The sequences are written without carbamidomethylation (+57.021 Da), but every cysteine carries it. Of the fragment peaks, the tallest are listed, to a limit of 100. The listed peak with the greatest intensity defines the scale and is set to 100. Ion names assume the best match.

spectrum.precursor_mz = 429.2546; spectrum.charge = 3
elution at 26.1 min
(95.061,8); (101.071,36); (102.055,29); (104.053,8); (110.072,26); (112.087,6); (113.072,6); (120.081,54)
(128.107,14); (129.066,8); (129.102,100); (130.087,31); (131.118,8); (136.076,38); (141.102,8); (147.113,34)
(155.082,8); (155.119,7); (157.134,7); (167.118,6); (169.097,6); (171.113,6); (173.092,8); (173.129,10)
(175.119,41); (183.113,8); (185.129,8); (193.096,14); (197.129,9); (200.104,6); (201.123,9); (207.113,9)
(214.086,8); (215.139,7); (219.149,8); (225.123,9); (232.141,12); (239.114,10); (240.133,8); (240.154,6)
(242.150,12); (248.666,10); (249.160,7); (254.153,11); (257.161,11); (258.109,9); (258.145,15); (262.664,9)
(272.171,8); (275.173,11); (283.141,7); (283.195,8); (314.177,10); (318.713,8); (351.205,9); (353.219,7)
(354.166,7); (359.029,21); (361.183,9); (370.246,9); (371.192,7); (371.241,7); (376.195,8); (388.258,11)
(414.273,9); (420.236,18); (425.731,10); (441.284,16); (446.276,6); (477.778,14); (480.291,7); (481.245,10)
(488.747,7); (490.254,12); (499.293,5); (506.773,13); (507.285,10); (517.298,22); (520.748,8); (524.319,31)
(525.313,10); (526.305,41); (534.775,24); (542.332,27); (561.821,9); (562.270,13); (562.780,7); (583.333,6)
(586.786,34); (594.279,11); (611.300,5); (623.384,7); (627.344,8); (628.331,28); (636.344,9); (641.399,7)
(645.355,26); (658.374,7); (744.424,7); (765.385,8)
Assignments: 147.113 y(1) +K, 275.173 y(2) +Q, 388.258 y(3) +L, 517.298 y(4) +E, 645.355 y(5) +Q, 744.424 y(6) +V, 370.246 b(3) +KLQ, 441.284 b(4) +A, 542.332 b(5) +T, 641.399 b(6) +V, 129.102 y(1)-H2O, 130.087 y(1)-NH3, 257.161 y(2)-H2O, 258.145 y(2)-NH3, 499.293 y(4)-H2O, 627.344 y(5)-H2O, 628.331 y(5)-NH3, 314.177 y(5)-H2O++, 353.219 b(3)-NH3, 524.319 b(5)-H2O, 262.664 b(5)-H2O++, 623.384 b(6)-H2O, 561.821 b(10)-NH3++, 371.192 QEL internal, 101.071 Q immonium, 102.055 E immonium
Likeliest peptide: KLQATVQELQK
Match probability: 99%
Mods: none
Precursor error: +1.4 ppm
Matched intensity: 38%
Cleavages seen: 8 of 10
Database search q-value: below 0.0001
From protein: Coronin-1A (CORO1A, P31146)
Protein positions: 439-449
Order not shown by the fragments: K1-Q3

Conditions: Organisms in this study: Homo sapiens and Mus musculus. Protein cleavage by trypsin. MS/MS on Q Exactive, fragmentation by HCD.